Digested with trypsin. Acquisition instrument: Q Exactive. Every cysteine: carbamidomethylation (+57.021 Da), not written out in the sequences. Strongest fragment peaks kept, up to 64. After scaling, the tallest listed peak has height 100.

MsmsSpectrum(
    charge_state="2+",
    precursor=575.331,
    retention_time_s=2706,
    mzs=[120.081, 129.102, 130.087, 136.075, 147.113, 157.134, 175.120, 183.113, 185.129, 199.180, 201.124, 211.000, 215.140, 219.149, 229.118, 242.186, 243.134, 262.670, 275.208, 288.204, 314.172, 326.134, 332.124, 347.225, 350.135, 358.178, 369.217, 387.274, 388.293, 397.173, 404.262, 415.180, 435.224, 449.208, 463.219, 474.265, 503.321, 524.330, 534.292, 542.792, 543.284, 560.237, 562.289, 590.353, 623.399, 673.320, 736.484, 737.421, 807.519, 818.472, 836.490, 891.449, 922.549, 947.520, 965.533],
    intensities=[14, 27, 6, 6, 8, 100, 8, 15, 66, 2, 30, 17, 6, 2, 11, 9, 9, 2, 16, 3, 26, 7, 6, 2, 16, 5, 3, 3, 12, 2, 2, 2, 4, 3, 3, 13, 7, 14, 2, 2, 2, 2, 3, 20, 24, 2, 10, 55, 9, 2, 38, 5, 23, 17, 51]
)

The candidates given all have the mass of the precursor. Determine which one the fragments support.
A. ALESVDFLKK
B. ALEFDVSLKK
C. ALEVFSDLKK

Option: C; peptide: ALEVFSDLKK. Matches (b and y ions) = 7 for A, 7 for B and 11 for C.

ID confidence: 99%
Interpreted peaks: F immonium 120.081, y1-H2O+ 129.102, y1-NH3+ 130.087, y1+ 147.113, a2+ 157.134, b2+ 185.129, int(LE-CO) 215.140, int(LK) 242.186, int(LE) 243.134, y2+ 275.208, b3+ 314.172, int(FSD-H2O) 332.124, int(FSD) 350.135, y6++ 369.217, y3+ 388.293, int(VFSD) 449.208, int(EVFS) 463.219, y8-H2O++ 474.265, y4+ 503.321, y5+ 590.353, y6+ 737.421, y7-H2O+ 818.472, y7+ 836.490, y8-H2O+ 947.520, y8+ 965.533
Probably co-isolated: EVDAIVHVLR, charge 2, m/z 575.83; its peaks: y1+ 175.120, b2+ 229.118, y2+ 288.204, y3+ 387.274, y4+ 524.330, y5+ 623.399, y6+ 736.484, y7+ 807.519, y8+ 922.549